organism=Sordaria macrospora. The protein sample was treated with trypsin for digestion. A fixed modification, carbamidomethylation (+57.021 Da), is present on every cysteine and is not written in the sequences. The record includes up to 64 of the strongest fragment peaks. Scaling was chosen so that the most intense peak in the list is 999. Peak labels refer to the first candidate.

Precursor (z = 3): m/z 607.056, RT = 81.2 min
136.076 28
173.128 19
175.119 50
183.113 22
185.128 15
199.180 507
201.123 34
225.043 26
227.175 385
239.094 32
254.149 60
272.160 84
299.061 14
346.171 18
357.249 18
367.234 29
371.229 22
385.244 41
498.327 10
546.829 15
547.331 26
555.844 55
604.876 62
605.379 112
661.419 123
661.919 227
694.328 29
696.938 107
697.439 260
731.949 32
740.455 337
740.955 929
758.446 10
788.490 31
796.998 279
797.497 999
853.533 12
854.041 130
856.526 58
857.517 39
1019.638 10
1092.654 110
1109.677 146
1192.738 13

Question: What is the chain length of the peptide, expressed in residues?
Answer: 17 amino acid residues.

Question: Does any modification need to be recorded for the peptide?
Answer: Negative.

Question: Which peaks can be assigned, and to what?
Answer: a2 (199.18), b2 (227.18), y14 2+ (740.46), y15 2+ (797.00), y10 (1109.68), y12 2+ (661.42), y10-NH3 (1092.65), y13 2+ (696.94), internal ISA (272.16), y11 2+ (604.88), internal ISA-H2O (254.15), y8 (856.53), y1 (175.12), internal LISA (385.24), internal IS (201.12), y14-NH3 2+ (731.95), y15-NH3 2+ (788.49), internal IS-H2O (183.11), y7-H2O 2+ (371.23), internal IS-CO (173.13), y3-NH3 (346.17), internal AI (185.13), y10-NH3 2+ (546.83), y16 2+ (853.53), b5 (498.33)

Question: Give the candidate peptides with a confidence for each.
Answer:
1. LLISAIVPRPLALVSTR	very strong

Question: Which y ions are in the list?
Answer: y1, y8, y10, y11, y12, y13, y14, y15 and y16.

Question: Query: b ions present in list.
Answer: b2 and b5.

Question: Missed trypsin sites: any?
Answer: There are none.

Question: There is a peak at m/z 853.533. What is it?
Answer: Ion y16 2+ is the peak at m/z 853.533: the last 16 residues (LISAIVPRPLALVSTR), charge 2+.